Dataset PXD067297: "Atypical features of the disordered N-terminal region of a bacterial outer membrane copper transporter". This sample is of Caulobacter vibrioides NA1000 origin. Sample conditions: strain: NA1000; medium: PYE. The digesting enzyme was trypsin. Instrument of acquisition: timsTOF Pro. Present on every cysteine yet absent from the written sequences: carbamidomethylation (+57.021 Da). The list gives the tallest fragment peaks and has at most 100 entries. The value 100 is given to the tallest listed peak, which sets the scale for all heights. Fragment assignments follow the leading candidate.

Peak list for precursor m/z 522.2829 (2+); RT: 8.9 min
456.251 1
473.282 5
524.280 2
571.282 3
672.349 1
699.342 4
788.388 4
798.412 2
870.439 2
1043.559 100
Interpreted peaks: parent at 1043.559, y4 at 473.282, y7 at 788.388, b6 at 699.342, b5 at 571.282, b7 at 798.412, b4 at 456.251
Match: VRAEDQVAR
Probability correct: 0.99
Monoisotopic mass: 1042.5520 Da | Mass error: -0.7 ppm | Matched intensity: 96% | From protein: Outer membrane pilus secretion channel CpaC (cpaC, A0A0H3CC36) | Location: 68-76 | Organism: Caulobacter vibrioides | Neutral mass: 1042.551 Da